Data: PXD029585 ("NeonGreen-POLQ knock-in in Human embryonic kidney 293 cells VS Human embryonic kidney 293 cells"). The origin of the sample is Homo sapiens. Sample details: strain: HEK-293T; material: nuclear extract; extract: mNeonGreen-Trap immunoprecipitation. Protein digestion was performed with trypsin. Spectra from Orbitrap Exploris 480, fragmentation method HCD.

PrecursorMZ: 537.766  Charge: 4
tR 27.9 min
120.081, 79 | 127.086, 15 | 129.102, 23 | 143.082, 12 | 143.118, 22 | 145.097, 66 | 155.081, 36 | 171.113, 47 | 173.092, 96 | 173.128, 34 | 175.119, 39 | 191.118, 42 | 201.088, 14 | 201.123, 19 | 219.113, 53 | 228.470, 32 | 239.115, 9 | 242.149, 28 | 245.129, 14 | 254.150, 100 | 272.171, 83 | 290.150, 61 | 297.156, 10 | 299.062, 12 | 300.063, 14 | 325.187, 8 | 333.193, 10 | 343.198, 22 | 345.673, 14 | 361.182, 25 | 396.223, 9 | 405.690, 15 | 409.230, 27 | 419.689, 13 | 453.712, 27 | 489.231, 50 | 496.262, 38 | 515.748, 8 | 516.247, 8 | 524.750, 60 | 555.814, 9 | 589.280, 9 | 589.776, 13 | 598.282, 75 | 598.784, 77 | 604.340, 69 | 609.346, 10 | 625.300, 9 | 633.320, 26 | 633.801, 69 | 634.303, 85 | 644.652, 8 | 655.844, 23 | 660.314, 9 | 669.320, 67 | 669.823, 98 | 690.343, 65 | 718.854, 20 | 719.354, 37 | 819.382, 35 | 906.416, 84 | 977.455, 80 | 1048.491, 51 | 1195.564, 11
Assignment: AEEKENHCPTMLRPLSHR, probable
PTMs: none
Molecular formula: C89H146N30O28S2
Calculated monoisotopic mass: 2147.0364 Da
Intensity explained: 12%
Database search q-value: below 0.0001
Precursor neutral mass: 2147.035 Da
Identified fragments: 175.119 y1 | 609.346 y5 | 555.814 y9²⁺ | 604.340 y10²⁺ | 655.844 y11²⁺ | 201.088 b2 | 419.689 b7²⁺ | 173.092 a2